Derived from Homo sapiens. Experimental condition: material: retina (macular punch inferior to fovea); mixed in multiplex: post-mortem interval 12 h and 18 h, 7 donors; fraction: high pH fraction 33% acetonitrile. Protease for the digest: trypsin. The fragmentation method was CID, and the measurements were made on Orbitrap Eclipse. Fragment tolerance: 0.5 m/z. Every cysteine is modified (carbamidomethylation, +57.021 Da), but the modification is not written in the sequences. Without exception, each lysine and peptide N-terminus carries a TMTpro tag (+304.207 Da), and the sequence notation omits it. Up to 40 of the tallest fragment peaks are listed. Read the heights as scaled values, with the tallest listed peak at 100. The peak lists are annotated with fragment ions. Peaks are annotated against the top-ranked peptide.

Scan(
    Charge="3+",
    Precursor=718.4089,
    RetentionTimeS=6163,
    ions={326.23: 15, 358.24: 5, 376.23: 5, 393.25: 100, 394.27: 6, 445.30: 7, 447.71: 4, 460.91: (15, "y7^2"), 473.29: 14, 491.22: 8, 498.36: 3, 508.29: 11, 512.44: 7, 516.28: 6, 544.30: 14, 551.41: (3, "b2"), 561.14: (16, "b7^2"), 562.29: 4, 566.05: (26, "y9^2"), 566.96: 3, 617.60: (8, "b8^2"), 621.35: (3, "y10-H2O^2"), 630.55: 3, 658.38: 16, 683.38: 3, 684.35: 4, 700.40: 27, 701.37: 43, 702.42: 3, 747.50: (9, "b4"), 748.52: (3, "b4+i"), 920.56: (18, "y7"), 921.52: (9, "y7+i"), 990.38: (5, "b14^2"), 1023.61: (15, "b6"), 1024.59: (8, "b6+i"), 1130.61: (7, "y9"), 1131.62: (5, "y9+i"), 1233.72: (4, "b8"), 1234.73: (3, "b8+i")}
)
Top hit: FVPVFEPLPPQYFIR, probability 90%
Calculated monoisotopic mass: 2152.2046 Da
Precursor mass error: +0.1 ppm
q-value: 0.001
Protein: U5 small nuclear ribonucleoprotein 200 kDa helicase (SNRNP200, O75643)
Taxon: Homo sapiens
Neutral mass: 2152.205 Da
Termini: one end was not made by the enzyme
Order taken from the database: F1-V2, P3-V4, F5-E6, P9-I14